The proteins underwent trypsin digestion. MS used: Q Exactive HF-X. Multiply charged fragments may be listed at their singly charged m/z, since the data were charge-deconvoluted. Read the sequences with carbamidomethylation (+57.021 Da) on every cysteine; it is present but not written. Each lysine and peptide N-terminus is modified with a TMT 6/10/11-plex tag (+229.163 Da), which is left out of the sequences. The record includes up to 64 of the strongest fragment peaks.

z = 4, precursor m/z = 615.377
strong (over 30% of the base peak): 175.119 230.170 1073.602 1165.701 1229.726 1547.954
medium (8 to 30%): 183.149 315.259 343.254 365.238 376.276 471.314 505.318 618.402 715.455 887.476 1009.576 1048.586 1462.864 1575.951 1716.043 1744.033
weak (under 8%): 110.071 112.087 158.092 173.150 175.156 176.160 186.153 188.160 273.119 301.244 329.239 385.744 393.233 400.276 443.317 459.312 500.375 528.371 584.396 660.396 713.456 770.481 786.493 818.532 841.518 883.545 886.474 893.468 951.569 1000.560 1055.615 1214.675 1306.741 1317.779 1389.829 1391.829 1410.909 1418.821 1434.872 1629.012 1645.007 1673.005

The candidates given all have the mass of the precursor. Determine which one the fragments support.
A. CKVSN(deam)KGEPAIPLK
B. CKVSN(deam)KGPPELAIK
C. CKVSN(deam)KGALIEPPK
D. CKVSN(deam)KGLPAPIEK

It is D, CKVSN(deam)KGLPAPIEK. Compare the matched b and y ions: 4 for A, 4 for B, 4 for C and 12 for D.

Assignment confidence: 0.98
What each peak is:
m/z 230.170: tag ion
m/z 376.276: y1
m/z 505.318: y2
m/z 528.371: KGL internal
m/z 618.402: y3
m/z 715.455: y4
m/z 786.493: y5
m/z 818.532: a3
m/z 883.545: y6
m/z 1048.586: b5
m/z 1410.909: y9
m/z 1434.872: a7
m/z 1462.864: b7
m/z 1547.954: a8
m/z 1575.951: b8
m/z 1645.007: a9
m/z 1673.005: b9
m/z 1716.043: a10
m/z 1744.033: b10